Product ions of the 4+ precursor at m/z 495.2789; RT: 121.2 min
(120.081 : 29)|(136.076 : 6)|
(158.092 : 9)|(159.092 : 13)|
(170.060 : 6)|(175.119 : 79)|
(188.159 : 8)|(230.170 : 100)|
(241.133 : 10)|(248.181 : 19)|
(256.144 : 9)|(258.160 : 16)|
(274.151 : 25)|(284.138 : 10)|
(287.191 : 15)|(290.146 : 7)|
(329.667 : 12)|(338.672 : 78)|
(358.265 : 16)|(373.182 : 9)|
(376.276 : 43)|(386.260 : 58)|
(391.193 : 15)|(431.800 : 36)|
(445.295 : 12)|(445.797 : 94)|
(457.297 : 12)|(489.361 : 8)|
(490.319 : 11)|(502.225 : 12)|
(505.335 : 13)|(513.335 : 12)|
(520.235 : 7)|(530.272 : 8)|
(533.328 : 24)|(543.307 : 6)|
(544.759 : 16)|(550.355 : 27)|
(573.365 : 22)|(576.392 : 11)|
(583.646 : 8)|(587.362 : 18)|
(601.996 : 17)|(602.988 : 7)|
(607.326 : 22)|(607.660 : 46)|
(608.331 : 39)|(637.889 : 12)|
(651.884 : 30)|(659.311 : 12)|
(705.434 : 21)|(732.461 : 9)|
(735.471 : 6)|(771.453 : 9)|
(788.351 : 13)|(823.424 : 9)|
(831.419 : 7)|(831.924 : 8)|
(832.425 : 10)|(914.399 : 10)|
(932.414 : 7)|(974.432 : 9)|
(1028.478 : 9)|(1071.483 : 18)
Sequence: [TMT6plex]-GVFK[TMT6plex]PWEERTDR
Probability: 99%
Mods: a TMT 6/10/11-plex tag on the N-terminus and a TMT 6/10/11-plex tag on K4
Elemental formula: C84[13C]8H142N22[15N]2O24
Theoretical neutral mass: 1977.0838 Da
Mass error: +1.4 ppm
Protein: PITH domain-containing protein 1 (PITHD1, Q9GZP4)
Species: Homo sapiens
Interpreted peaks: 120.08 [immonium F]; 158.09 [y1-NH3]; 159.09 [immonium W]; 175.12 [y1]; 230.17 [whole tag]; 256.14 [internal PW-CO]; 274.15 [y4 2+]; 284.14 [internal PW]; 287.19 [b1]; 290.15 [y2]; 329.67 [y5-H2O 2+]; 338.67 [y5 2+]; 358.27 [a2]; 373.18 [y3-H2O]; 386.26 [b2]; 391.19 [y3]; 445.80 [b4 2+]; 502.23 [internal ERTD]; 505.34 [a3]; 530.27 [y4-NH3]; 533.33 [b3]; 544.76 [y8 2+]; 587.36 [b6 2+]; 602.00 [b11 3+]; 651.88 [b7 2+]; 659.31 [y5-NH3]; 788.35 [y6-NH3]; 974.43 [y7-NH3]; 1071.48 [y8-NH3]

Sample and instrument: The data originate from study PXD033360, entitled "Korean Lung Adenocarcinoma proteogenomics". The sample material stems from Homo sapiens. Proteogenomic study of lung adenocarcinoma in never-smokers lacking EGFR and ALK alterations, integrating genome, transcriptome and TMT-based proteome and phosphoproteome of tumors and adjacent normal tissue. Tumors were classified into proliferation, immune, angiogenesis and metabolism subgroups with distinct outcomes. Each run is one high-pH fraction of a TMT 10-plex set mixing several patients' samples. Recorded for this sample: material: lung tissue; clinical group: never-smoker lung adenocarcinoma without EGFR or ALK alteration; extract: tryptic peptides, high-pH reversed-phase fraction, global proteome; fraction: 18. Digest: trypsin. Acquired on Q Exactive with HCD.